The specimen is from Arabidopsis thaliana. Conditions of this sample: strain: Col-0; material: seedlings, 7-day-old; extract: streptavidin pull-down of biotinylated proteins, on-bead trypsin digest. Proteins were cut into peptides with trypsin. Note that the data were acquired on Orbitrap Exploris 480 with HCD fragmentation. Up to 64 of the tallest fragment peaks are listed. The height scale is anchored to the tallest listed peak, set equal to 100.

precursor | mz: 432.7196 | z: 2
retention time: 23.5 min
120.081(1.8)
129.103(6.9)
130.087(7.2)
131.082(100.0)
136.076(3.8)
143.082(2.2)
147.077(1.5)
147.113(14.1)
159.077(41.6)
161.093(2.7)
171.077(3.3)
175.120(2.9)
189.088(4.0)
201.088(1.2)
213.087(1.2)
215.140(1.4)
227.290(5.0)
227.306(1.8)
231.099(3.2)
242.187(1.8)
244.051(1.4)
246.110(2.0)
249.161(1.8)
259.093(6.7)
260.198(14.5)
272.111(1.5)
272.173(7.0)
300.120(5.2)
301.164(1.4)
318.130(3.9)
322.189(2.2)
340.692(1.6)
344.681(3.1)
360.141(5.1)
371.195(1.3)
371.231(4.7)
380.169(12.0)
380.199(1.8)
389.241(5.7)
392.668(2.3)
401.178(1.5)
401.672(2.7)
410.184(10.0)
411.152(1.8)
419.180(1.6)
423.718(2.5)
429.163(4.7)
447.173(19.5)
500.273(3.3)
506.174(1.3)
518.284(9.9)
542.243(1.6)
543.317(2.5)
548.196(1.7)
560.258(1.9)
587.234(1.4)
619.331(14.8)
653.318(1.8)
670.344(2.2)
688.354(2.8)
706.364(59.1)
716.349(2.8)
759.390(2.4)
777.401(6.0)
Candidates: {"SASTEEIK": "confident"}
Modifications: none; Theoretical neutral mass: 863.4236 Da; Error: +1.2 ppm; Intensity explained: 80%; Backbone bonds with an ion: 7 of 7; Neutral mass: 863.425 Da; Stretches of unproven order: none
Matched peaks:
y1 +K 147.113
y2 +I 260.198
y3 +E 389.241
y4 +E 518.284
y5 +T 619.331
y6 +S 706.364
y7 +A 777.401
b2 +SA 159.077
b3 +S 246.110
y1-H2O 129.103
y1-NH3 130.087
y2-H2O 242.187
y3-H2O 371.231
y4-H2O 500.273
y5-H2O++ 301.164
y6-H2O 688.354
y6-H2O++ 344.681
y7-H2O 759.390
y7-H2O++ 380.199
b6-H2O 587.234
a2 131.082
prec-H2O++ 423.718
internal ST-CO 161.093
internal ST-H2O 171.077
internal ST 189.088
internal TE-H2O 213.087
internal TE 231.099
internal EE 259.093
internal STE-H2O 300.120
internal STE 318.130
internal TEE 360.141
internal STEE 447.173